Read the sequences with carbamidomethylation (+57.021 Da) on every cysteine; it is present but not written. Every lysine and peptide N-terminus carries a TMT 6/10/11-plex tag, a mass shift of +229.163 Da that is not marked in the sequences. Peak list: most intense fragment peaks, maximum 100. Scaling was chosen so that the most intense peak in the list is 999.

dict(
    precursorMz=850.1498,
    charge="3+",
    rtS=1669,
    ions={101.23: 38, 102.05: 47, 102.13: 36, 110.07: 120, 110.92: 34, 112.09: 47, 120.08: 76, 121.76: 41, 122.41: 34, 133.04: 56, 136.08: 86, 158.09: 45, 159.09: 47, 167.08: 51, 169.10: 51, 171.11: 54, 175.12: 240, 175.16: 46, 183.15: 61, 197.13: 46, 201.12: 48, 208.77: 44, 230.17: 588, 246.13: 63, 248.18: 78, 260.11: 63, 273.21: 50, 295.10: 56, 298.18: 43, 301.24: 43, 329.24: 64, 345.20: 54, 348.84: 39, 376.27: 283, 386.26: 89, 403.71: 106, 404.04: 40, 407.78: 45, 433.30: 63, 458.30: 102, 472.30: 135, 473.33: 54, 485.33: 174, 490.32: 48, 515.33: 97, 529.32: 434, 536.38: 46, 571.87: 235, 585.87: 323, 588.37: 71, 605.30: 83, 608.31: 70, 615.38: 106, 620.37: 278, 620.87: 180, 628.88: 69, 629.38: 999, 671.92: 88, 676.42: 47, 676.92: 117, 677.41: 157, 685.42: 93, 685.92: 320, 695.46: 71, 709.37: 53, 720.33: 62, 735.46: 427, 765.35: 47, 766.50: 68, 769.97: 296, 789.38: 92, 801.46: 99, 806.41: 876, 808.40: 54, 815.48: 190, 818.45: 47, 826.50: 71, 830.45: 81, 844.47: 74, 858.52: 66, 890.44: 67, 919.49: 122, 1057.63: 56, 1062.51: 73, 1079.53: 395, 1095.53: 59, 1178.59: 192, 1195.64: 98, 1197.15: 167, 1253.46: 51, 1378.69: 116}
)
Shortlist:
- VKQENLSIVCIPTSFQAR, probability 99%
Monoisotopic mass: 2547.4249 Da | Precursor neutral mass: 2547.428 Da
Peak labels: 629.38 -> b7++, 806.41 -> y7, 230.17 -> cleaved tag, 529.32 -> b5++, 735.46 -> b9++, 1079.53 -> y9, 585.87 -> b6++, 685.92 -> b8++, 620.37 -> b7-H2O++, 175.12 -> y1, 1178.59 -> y10, 815.48 -> b10++, 620.87 -> b7-NH3++, 677.41 -> b8-NH3++, 472.30 -> b4++, 919.49 -> y8, 676.92 -> b8-H2O++, 403.71 -> y7++, 789.38 -> y7-NH3, 120.08 -> imm. F, 844.47 -> precursor-NH3+++, 1062.51 -> y9-NH3, 608.31 -> y5, 329.24 -> b1, 260.11 -> int(VC), 1057.63 -> b5, 133.04 -> imm. C(cam), 709.37 -> y6, 201.12 -> int(LS), 112.09 -> imm. R-NH3, 102.05 -> imm. E, 158.09 -> y1-NH3, 407.78 -> b3++, 301.24 -> a1

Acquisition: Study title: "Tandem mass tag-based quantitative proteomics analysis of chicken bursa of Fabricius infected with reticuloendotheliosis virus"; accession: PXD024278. Derived from Gallus gallus. Conditions of this sample: strain: specific-pathogen-free chicken; material: bursa of Fabricius; fraction: 5. Proteolysis: trypsin. Acquired on Q Exactive Plus with HCD.